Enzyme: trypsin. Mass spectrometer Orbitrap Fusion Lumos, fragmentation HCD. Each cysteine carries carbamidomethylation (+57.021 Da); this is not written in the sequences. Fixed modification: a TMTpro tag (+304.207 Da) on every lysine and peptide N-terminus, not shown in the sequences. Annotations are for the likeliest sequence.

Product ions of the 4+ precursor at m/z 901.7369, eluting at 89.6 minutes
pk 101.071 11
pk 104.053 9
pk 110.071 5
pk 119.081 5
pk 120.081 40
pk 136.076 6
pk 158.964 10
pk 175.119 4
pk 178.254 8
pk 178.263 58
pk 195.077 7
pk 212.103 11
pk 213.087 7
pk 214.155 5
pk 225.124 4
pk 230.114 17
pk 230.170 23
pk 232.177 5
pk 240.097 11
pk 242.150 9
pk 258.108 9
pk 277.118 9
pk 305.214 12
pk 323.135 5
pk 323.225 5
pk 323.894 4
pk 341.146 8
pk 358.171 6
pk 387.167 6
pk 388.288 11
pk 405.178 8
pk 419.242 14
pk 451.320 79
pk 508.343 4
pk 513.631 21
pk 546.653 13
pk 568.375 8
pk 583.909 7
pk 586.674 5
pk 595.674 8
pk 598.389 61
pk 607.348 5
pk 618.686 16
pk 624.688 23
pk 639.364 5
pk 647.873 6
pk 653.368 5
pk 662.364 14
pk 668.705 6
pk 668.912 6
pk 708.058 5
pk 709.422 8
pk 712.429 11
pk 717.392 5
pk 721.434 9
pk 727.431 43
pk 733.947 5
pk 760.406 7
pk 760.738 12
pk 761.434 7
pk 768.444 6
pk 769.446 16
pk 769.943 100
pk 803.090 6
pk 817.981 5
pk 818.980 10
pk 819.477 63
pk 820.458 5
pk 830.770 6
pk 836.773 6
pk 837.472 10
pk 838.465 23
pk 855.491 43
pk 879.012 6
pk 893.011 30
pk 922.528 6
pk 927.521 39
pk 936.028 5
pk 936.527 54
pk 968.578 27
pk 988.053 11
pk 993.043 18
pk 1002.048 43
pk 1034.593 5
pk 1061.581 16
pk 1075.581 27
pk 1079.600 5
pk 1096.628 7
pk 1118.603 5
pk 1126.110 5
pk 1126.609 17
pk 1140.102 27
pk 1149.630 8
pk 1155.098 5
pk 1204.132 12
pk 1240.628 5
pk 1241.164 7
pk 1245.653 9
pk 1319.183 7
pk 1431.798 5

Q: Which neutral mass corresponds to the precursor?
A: The neutral mass is 3602.918 Da, from (m/z − 1.00728) × 4.

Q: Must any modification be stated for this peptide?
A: Yes. Reportable: deamidation on N9.

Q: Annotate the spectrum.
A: 769.943 (b9^2), 451.320 (y1), 819.477 (b10^2), 598.389 (y2), 936.527 (b12^2), 855.491 (y4), 727.431 (y3), 1002.048 (b13^2), 120.081 (F immonium), 927.521 (b12-18^2), 893.011 (b11^2), 1140.102 (b15^2), 1075.581 (b14^2), 968.578 (y5), 838.465 (y4-17), 624.688 (b12^3), 513.631 (b9^3), 993.043 (b13-18^2), 230.114 (int QT), 419.242 (y4-18^2), 546.653 (b10^3), 305.214 (tag ion), 760.738 (b15^3 M+1), 1204.132 (b16^2), 712.429 (b8^2), 101.071 (Q immonium), 212.103 (int QT-18), 240.097 (int EQ-18), 837.472 (y4-18), 1245.653 (b17-18^2), 258.108 (int EQ), 277.118 (int FE), 242.150 (int QI), 104.053 (M immonium), 595.674 (b11^3), 709.422 (y3-18), 568.375 (b4^2), 405.178 (int FEQ), 761.434 (b9-17^2), 1096.628 (y6), 760.406 (b15^3), 358.171 (int QTQ), 836.773 (b17^3), 668.912 (b7^2), 387.167 (int FEQ-18), 803.090 (b16^3), 1079.600 (y6-17), 717.392 (b14^3), 214.155 (int QI-28)

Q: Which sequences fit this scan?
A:
- KRIEGGSSN(deam)VFSMFEQTQIQEFK: high, 98%

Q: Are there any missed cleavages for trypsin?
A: missed=2; after K1 and R2.

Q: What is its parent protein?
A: Myosin regulatory light chain 2, ventricular/cardiac muscle isoform (Myl2, P51667), residues 8 to 30 (not unique: other genes encoding it, 1).